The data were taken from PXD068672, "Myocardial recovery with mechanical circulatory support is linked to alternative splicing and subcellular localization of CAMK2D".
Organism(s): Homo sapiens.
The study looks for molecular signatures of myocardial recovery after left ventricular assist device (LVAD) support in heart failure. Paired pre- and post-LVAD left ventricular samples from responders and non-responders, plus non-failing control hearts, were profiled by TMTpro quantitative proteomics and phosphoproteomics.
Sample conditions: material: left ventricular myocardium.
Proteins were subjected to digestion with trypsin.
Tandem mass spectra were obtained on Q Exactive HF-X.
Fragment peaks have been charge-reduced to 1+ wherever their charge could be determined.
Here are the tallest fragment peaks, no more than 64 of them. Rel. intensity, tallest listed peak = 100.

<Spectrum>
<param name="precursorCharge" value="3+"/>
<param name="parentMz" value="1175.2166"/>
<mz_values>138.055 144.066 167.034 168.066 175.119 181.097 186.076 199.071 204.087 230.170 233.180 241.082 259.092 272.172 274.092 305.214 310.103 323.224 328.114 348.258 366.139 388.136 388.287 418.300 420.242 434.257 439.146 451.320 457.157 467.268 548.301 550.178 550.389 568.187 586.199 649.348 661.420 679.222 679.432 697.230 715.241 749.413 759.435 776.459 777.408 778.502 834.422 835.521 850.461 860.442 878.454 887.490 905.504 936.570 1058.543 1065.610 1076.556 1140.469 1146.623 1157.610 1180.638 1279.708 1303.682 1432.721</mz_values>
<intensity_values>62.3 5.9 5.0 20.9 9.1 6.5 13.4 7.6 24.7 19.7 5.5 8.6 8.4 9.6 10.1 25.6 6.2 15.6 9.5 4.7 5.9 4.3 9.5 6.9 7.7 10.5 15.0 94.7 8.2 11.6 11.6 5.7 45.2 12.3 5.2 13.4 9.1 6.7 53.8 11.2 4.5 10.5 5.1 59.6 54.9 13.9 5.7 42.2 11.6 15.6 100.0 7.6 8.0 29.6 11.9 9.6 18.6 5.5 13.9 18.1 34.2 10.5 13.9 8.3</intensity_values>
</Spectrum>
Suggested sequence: (tmtpro)-ENTQTPTVQEES(ph)EEEEVDETGVEVK(tmtpro)
Conf.: 99%
Other contenders: -
Modified residues: a TMTpro tag on the N-terminus, phosphorylation on S12 and a TMTpro tag on K25; Error: +0.2 ppm; Intensity explained: 60%; Observed mass: 3522.628 Da
Fragment ions: 241.082 = int(EE-H2O), 259.092 = int(EE), 305.214 = cleaved tag, 388.136 = int(EEE), 434.257 = b1, 451.320 = y1, 548.301 = b2, 550.389 = y2, 649.348 = b3, 661.420 = y3-H2O, 679.432 = y3, 749.413 = a4, 777.408 = b4, 778.502 = y4, 835.521 = y5, 850.461 = a5, 860.442 = b5-H2O, 878.454 = b5, 936.570 = y6, 1058.543 = b7-H2O, 1065.610 = y7, 1076.556 = b7, 1157.610 = b8-H2O, 1180.638 = y8, 1279.708 = y9, 1303.682 = b9, 1432.721 = b10